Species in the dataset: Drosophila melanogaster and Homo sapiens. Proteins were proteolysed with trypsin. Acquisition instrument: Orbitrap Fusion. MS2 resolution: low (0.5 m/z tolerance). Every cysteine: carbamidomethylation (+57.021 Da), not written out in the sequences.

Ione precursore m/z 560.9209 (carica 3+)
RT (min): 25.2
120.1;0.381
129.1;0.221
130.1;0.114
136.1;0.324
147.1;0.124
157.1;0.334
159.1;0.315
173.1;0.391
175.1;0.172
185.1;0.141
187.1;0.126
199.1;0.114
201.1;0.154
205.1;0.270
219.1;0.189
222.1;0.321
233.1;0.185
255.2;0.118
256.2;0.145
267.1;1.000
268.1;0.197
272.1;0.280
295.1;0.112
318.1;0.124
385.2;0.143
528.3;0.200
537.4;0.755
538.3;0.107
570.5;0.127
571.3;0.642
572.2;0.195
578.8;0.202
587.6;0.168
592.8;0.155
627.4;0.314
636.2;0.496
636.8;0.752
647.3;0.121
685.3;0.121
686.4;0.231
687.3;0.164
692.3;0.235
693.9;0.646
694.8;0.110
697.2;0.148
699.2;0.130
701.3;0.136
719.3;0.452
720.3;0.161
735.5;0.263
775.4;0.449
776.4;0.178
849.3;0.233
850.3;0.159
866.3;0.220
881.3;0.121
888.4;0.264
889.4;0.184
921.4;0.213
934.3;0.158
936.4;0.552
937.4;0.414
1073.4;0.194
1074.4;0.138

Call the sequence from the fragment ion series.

The uncharged mass of the precursor at m/z 560.9209 (3+) is 1679.741 Da.

The y series goes from the C-terminus, and its starting value is water plus a proton (19.018):
y1 175.1: +156.1 = R
y2 272.1: +97.0 = P
y3 385.2: +113.1 = L/I
y4 571.3: +186.1 = W
y5 686.4: +115.1 = D
y6 849.3: +162.9 = Y
y7 936.4: +87.1 = S
y8 1073.4: +137.0 = H
From the last y ion to the intact peptide (MH+): 607.3 = residues not identified by this step

From these steps alone: [607.3 Da]HSYDWLPR. I and L are not distinguished.

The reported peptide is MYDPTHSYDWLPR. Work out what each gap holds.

MYDPT accounts for the 607.3 gap (calc. 607.231).
The peptide's calculated mass is 1679.740 Da.

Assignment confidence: confident
Annotation:
mz,ion
136.1,immonium Y
157.1,y1-H2O
159.1,immonium W
175.1,y1
267.1,a2
272.1,y2
295.1,b2
385.2,y3
528.3,y8-H2O++
537.4,y8++
571.3,y4
572.2,y4 isotope
636.8,y10++
686.4,y5
693.9,y11++
775.4,y12++
849.3,y6
850.3,y6 isotope
936.4,y7
937.4,y7 isotope
1073.4,y8
1074.4,y8 isotope